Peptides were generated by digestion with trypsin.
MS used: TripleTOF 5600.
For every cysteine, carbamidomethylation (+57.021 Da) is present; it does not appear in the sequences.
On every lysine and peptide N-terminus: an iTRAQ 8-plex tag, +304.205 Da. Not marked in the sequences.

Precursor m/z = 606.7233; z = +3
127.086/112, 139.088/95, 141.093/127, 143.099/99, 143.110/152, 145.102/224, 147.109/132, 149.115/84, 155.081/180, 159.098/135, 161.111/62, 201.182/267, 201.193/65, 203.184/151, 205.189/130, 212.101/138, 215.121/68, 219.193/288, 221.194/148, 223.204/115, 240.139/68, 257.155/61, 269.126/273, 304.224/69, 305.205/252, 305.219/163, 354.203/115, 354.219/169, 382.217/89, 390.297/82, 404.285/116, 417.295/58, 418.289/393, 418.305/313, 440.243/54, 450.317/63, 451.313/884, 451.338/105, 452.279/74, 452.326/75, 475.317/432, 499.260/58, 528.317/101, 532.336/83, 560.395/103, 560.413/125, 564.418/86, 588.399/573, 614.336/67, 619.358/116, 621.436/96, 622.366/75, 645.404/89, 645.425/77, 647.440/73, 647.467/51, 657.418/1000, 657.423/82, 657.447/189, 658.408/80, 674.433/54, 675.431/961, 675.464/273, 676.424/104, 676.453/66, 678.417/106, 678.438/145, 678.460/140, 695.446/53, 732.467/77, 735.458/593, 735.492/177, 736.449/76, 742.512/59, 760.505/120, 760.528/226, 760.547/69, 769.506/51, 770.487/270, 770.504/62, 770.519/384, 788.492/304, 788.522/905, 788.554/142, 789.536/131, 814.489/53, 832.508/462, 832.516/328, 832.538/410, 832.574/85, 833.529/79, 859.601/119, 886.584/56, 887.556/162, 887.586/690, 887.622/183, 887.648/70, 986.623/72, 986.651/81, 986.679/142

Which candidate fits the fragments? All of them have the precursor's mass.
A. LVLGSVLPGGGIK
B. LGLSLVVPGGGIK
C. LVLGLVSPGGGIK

Candidate B, LGLSLVVPGGGIK.

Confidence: 99%
Peak annotations:
451.313: y1
621.436: y3
678.438: y4
735.458: y5
832.516: y6
418.289: b1
475.317: b2
588.399: b3
675.431: b4
788.522: b5
887.586: b6
986.651: b7
657.423: b4-H2O
770.504: b5-H2O
390.297: a1
560.413: a3
647.440: a4
212.101: int(PGG)